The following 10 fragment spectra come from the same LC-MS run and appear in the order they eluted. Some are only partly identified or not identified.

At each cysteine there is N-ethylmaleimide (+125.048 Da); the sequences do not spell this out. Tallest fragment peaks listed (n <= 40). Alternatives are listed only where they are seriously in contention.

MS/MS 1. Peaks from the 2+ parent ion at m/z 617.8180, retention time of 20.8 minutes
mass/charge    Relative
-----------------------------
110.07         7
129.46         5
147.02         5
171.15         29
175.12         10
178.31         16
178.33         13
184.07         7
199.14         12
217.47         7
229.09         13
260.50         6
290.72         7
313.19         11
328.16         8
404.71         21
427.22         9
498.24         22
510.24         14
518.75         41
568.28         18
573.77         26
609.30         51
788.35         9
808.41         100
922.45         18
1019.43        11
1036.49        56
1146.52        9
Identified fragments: y1 +R at 175.12 | y4 +AHD at 498.24 | y7 +PNV at 808.41 | y7(2+) at 404.71 | y8 +N at 922.45 | y9 +N at 1036.49 | y9(2+) at 518.75 | y10(2+) +V at 568.28 | b2 +VV at 199.14 | b3 +N at 313.19 | y9-17(2+) at 510.24 | a2 at 171.15 | precursor-17(2+) at 609.30 | int(NN) at 229.09 | int(VNN) at 328.16 | H immonium at 110.07
Candidates:
1) VVNNPNVAHDR - high
PTMs: none; Chemical formula: C51H83N19O17; Monoisotopic mass: 1233.6214 Da; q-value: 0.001; Peptide ends: one end was not made by the enzyme

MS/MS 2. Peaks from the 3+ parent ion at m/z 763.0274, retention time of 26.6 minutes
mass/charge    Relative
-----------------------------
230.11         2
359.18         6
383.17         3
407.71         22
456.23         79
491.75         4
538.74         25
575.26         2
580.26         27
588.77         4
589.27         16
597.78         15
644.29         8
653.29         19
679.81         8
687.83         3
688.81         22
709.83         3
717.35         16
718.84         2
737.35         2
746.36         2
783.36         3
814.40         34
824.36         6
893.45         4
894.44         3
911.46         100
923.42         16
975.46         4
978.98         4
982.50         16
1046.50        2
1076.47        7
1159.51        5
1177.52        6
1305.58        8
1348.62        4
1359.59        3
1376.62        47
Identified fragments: y7 at 717.35 | y7(2+) at 359.18 | y8 +P at 814.40 | y8(2+) at 407.71 | y9 +P at 911.46 | y9(2+) at 456.23 | y10 +A at 982.50 | y10(2+) at 491.75 | y19(2+) at 978.98 | b8 at 824.36 | b9 +V at 923.42 | b10 +H[Oxidation] at 1076.47 | b10(2+) at 538.74 | b11 +T at 1177.52 | b11(2+) at 589.27 | b12 +Q at 1305.58 | b12(2+) at 653.29 | b13 +A at 1376.62 | b13(2+) at 688.81 | y9-18 at 893.45 | y9-17 at 894.44 | b11-18 at 1159.51 | b11-18(2+) at 580.26 | b12-18(2+) at 644.29 | b13-17 at 1359.59 | b13-18(2+) at 679.81 | a13 at 1348.62 | int(TQ) at 230.11 | int(H[Oxidation]TQ) at 383.17
Candidates:
1) DSQGAEHVVH[Oxidation]TQAPPPSASNNK - low

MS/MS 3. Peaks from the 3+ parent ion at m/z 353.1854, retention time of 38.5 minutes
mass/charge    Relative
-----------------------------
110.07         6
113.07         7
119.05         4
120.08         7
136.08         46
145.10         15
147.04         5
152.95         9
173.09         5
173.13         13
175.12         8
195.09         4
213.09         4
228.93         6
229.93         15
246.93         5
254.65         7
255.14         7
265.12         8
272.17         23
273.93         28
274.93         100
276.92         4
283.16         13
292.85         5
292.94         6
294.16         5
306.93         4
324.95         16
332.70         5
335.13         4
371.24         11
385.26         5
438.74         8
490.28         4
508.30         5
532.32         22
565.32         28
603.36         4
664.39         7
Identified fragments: y1 +R at 175.12 | y2 +P at 272.17 | y3 +V at 371.24 | y4 +H at 508.30 | y4(2+) at 254.65 | y5 +G at 565.32 | y5(2+) at 283.16 | y6 +V at 664.39 | y6(2+) at 332.70 | y2-17 at 255.14 | y8-18(2+) at 438.74 | a2 at 265.12 | int(VGH) at 294.16 | H immonium at 110.07 | Y immonium at 136.08
Candidates:
1) YETVGHVPR - high
PTMs: none; Chemical formula: C47H72N14O14; Monoisotopic mass: 1056.5352 Da; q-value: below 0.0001; Peptide ends: one end was not made by the enzyme

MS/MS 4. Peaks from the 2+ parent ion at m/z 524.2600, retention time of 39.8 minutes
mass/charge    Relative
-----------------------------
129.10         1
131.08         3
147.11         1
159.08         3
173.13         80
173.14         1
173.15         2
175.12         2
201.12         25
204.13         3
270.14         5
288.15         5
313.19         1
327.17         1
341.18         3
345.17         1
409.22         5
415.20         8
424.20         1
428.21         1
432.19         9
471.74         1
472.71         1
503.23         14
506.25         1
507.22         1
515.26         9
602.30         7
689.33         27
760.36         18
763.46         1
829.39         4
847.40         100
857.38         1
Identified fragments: y1 +K at 147.11 | y2 +G at 204.13 | y3 +C at 432.19 | y4 +A at 503.23 | y5 +V at 602.30 | y6 +S at 689.33 | y6(2+) at 345.17 | y7 +A at 760.36 | y8 +S at 847.40 | y8(2+) at 424.20 | b2 +SL at 201.12 | b3 +S at 288.15 | y1-18 at 129.10 | y8-18 at 829.39 | y8-18(2+) at 415.20 | y9-18(2+) at 471.74 | b3-18 at 270.14 | b4-18 at 341.18 | b5-18 at 428.21 | a2 at 173.13 | precursor-18(2+) at 515.26 | int(SA-28) at 131.08 | int(SA) at 159.08
Candidates:
1) SLSASVACGK - high
PTMs: only the fixed ones; Chemical formula: C43H74N12O16S; Monoisotopic mass: 1046.5066 Da; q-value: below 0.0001; Peptide ends: one end was not made by the enzyme

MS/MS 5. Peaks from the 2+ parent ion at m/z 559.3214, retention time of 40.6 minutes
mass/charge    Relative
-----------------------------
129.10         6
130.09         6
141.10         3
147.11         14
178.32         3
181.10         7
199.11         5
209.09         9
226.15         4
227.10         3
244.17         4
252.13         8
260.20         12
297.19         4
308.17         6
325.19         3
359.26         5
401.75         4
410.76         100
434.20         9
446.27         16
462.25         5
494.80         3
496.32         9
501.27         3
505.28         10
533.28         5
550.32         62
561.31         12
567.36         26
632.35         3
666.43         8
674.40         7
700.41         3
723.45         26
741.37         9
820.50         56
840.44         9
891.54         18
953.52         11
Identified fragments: y1 +K at 147.11 | y2 +L at 260.20 | y3 +V at 359.26 | y4 +H at 496.32 | y5 +A at 567.36 | y6 +V at 666.43 | y7 +G at 723.45 | y8 +P at 820.50 | y8(2+) at 410.76 | y9 +A at 891.54 | y9(2+) at 446.27 | y10(2+) +P at 494.80 | b2 +EP at 227.10 | y1-18 at 129.10 | y1-17 at 130.09 | b2-18 at 209.09 | b5-18 at 434.20 | b6-18 at 533.28 | b8-18 at 741.37 | b9-18 at 840.44 | b10-18 at 953.52 | a2 at 199.11 | precursor-18(2+) at 550.32 | int(VAH) at 308.17 | int(APGV) at 325.19 | int(PGVAH) at 462.25 | int(PGVAHV) at 561.31
Candidates:
1) EPAPGVAHVLK - high
PTMs: none; Chemical formula: C51H84N14O14; Monoisotopic mass: 1116.6291 Da; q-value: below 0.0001; Peptide ends: one end was not made by the enzyme

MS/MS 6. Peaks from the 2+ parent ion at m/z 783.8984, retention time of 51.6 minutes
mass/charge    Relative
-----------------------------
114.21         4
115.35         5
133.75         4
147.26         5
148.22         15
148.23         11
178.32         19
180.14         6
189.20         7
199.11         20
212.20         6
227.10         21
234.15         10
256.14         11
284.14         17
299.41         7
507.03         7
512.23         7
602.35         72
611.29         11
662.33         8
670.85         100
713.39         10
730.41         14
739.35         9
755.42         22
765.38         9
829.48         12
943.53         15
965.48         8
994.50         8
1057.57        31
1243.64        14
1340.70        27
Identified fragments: y2 +SK at 234.15 | y6 at 602.35 | y7 +Q at 730.41 | y8 +V at 829.48 | y9 +N at 943.53 | y10 +N at 1057.57 | y11 +W at 1243.64 | y12 +P at 1340.70 | y12(2+) at 670.85 | b2 +PE at 227.10 | y7-17 at 713.39 | y12-17(2+) at 662.33 | a2 at 199.11 | int(PW-28) at 256.14 | int(PW) at 284.14 | int(PWNN) at 512.23 | int(PWNNV) at 611.29 | int(PWNNVQ) at 739.35
Candidates:
1) PEPWNNVQPGTLSK - high
PTMs: none; Chemical formula: C70H107N19O22; Monoisotopic mass: 1565.7838 Da; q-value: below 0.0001; Peptide ends: one end was not made by the enzyme

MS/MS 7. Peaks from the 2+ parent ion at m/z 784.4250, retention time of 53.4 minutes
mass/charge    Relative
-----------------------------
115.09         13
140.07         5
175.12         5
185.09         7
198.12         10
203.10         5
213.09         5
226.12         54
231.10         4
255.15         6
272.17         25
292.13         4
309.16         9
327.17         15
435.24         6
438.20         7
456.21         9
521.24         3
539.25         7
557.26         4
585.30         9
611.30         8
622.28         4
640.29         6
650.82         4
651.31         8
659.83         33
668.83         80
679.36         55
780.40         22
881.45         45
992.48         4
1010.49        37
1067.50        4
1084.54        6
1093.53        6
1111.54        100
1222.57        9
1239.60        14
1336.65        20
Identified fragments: y1 +R at 175.12 | y2 +P at 272.17 | y5 +PDT at 585.30 | y10 at 1084.54 | y2-17 at 255.15 | y10-17 at 1067.50
Candidates:
1) TVALVSQNGIPDTPR - medium

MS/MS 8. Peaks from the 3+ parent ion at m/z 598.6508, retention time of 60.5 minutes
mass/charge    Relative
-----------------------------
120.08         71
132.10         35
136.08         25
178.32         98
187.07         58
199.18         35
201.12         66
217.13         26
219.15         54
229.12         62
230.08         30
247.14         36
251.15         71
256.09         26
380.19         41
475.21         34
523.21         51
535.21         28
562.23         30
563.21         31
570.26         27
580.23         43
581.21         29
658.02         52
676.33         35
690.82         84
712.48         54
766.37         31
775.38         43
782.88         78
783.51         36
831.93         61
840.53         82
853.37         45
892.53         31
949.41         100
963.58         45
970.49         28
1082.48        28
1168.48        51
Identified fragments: y1 +L at 132.10 | y6 at 712.48 | y7 +A at 783.51 | y8 +G at 840.53 | b2 +LH at 251.15 | b3 +E at 380.19 | b8 at 853.37 | b11 +TGA at 1082.48 | b13(2+) +LR at 676.33 | b15(2+) +PT at 775.38 | b16(2+) +L at 831.93 | b15-18(2+) at 766.37
Candidates:
1) LHEVSGDDTGALRPTLL - high
PTMs: none; Chemical formula: C77H128N22O27; Monoisotopic mass: 1792.9319 Da; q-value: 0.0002; Peptide ends: one end was not made by the enzyme

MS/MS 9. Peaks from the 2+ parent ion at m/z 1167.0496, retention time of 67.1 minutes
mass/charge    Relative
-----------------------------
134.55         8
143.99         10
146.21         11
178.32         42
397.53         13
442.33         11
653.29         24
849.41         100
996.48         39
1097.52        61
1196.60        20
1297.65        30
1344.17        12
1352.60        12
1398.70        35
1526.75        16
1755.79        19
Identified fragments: y5 at 653.29 | y7 +PV at 849.41 | y8 +F at 996.48 | y9 +T at 1097.52 | y10 +V at 1196.60 | y11 +T at 1297.65 | y12 +T at 1398.70 | y13 +Q at 1526.75 | y15 +DN at 1755.79
Candidates:
1) FTTVEDNQTTVTFPVYEGER - fairly high
PTMs: none; Chemical formula: C103H153N25O37; Monoisotopic mass: 2332.0859 Da; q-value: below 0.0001; Peptide ends: one end was not made by the enzyme

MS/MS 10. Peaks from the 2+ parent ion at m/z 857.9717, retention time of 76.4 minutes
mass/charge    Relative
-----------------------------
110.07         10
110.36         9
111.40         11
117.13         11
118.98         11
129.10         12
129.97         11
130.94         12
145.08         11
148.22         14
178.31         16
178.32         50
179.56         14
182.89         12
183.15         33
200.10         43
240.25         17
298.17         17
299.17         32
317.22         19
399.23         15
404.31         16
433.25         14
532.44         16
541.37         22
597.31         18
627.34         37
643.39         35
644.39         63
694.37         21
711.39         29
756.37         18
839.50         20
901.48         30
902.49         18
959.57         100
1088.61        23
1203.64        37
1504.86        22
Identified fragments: y5 at 541.37 | y9 at 959.57 | y10 +E at 1088.61 | y11 +D at 1203.64 | b3 +PLS at 298.17 | b4 +T at 399.23 | b6 +LD at 627.34 | y1-18 at 129.10 | a2 at 183.15 | H immonium at 110.07
Candidates:
1) PLSTLDEPPSHPLLAK - fairly high
PTMs: none; Chemical formula: C78H127N19O24; Monoisotopic mass: 1713.9301 Da; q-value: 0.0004; Peptide ends: one end was not made by the enzyme

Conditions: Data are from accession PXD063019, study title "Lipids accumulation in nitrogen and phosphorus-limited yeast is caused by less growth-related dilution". The study covers Yarrowia lipolytica and Rhodotorula toruloides. Experimental condition: strain: IFO0880; material: cells; method: label-free data-dependent acquisition, Orbitrap Fusion Lumos. Digestion: trypsin. MS/MS fragmentation: HCD.